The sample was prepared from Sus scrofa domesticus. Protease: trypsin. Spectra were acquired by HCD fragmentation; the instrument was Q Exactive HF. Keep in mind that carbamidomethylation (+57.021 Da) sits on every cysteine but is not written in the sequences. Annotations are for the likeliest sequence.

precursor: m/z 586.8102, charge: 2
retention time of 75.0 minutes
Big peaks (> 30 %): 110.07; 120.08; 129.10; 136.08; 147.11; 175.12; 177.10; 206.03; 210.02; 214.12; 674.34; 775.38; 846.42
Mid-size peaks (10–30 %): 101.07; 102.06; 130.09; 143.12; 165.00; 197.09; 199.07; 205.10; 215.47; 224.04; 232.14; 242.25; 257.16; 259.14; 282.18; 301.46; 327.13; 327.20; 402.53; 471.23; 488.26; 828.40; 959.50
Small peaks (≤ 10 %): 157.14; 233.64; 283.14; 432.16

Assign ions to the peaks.
y1+ +R (175.12); y4+ +NQA (488.26); y5+ +W (674.34); y6+ +T (775.38); y7+ +A (846.42); y8+ +L (959.50); b2+ +VN (214.12); b3+ +L (327.20); y4-NH3+ (471.23); y7-H2O+ (828.40); b2-NH3+ (197.09); immonium Q (101.07)

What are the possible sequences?
VNLATWNQAR
Match confidence: 0.99